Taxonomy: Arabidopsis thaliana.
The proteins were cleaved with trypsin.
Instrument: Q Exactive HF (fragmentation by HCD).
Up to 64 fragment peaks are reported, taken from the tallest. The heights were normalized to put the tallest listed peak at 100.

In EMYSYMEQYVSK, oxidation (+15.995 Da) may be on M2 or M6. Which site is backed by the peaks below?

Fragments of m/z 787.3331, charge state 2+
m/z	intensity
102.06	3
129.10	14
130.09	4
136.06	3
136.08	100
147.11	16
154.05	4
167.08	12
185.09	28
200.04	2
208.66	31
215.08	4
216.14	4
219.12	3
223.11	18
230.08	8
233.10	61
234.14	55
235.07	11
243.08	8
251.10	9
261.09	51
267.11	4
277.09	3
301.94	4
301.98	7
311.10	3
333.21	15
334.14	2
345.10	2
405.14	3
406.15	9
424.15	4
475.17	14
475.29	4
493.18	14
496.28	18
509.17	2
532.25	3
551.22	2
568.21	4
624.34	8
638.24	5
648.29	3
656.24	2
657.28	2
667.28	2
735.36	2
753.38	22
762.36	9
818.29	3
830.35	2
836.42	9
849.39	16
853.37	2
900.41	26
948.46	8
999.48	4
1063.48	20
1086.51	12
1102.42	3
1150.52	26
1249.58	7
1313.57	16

ion(s): b2 at 261.09, y7 at 900.41 and y9 at 1150.52 | fits: M6 | does not fit: M2. Modification site M6, peptide EMYSYM(+15.99)EQYVSK.

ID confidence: 99%
Fragment matches: imm(Y) at 136.08, a2 at 233.10, y2 at 234.14, b2 at 261.09, y9 at 1150.52, y7 at 900.41, y6 at 753.38, y8 at 1063.48, int. YS-CO at 223.11, y4 at 496.28, y1 at 147.11, y10 at 1313.57, y3 at 333.21, b4-H2O at 493.18, y1-H2O at 129.10, y9-CH4SO at 1086.51, b3-H2O at 406.15, y7-CH4SO at 836.42, int. YS at 251.10, y5 at 624.34, b2-H2O at 243.08, y10-CH4SO at 1249.58, y1-NH3 at 130.09, y8-CH4SO at 999.48, b3 at 424.15, y2-H2O at 216.14, int. YM(+15.99)EQ at 568.21, int. M(+15.99)EQ at 405.14, a1 at 102.06, y8(2+) at 532.25, int. YM(+15.99) at 311.10, int. M(+15.99)E at 277.09, b5-H2O at 656.24, y6-H2O at 735.36